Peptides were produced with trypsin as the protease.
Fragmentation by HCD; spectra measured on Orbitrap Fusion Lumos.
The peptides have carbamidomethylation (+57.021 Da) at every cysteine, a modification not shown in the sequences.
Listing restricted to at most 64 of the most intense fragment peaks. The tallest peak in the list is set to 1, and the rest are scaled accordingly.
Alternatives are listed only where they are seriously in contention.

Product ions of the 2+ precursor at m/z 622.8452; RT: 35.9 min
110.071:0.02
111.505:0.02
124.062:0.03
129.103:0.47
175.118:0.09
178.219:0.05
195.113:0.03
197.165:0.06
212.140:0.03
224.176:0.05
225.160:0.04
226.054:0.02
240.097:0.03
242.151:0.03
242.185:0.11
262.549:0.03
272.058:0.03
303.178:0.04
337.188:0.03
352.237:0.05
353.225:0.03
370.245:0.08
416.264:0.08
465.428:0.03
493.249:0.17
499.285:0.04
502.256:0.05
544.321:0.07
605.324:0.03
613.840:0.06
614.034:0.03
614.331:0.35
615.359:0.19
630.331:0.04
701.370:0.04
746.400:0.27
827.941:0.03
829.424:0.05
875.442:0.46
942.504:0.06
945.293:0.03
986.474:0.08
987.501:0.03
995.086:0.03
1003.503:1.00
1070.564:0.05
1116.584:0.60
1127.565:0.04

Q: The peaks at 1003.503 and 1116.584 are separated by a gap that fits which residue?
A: Gap: 113.081 | Match: leucine or isoleucine (L/I) | Residue mass: 113.084

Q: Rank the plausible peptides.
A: {"KLQEMAQIQR": "99%"}

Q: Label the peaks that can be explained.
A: y1 (175.118), b2-18 (224.176), b2-17 (225.160), LQ internal (242.151), b2 (242.185), y2 (303.178), b3-18 (352.237), b3-17 (353.225), b3 (370.245), y3 (416.264), y8-18^2+ (493.249), b4 (499.285), y8^2+ (502.256), y4 (544.321), precursor-18^2+ (613.840), precursor-17^2+ (614.331), y5 (615.359), b5 (630.331), b6 (701.370), y6 (746.400), b7 (829.424), y7 (875.442), b8 (942.504), y8-17 (986.474), y8 (1003.503), b9 (1070.564), y9 (1116.584)

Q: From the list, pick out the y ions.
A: y1, y2, y3, y4, y5, y6, y7, y8 and y9.

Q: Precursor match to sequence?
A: Error +4.1 ppm vs. calculated m/z 622.8426.